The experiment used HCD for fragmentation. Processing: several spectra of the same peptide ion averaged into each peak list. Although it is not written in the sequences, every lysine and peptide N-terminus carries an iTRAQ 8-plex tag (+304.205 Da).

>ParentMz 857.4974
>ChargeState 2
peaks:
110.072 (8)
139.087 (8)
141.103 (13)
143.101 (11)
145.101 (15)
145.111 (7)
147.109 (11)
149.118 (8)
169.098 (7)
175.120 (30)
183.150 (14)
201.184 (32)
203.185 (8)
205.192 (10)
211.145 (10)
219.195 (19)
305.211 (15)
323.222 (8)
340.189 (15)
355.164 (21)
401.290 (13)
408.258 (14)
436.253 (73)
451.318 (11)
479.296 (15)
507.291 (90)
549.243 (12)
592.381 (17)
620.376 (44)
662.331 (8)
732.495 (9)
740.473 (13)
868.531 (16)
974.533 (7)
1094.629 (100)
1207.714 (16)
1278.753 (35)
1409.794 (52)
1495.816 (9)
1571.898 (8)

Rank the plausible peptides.
#1 MAIPEQPLEILR (prob. 99%)

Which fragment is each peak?
175.12: y(1); 401.29: y(3); 740.47: y(6); 868.53: y(7); 1094.63: y(9); 1207.71: y(10); 1278.75: y(11); 436.25: b(1); 507.29: b(2); 620.38: b(3); 974.53: b(6); 408.26: a(1); 479.30: a(2); 592.38: a(3); 183.15: int. IP-28; 211.15: int. IP; 340.19: int. IPE; 355.16: int. PEQ; 305.21: intact tag

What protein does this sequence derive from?
Hydrogenase-1 large chain (hyaB, P0ACD8), residues 557 to 568.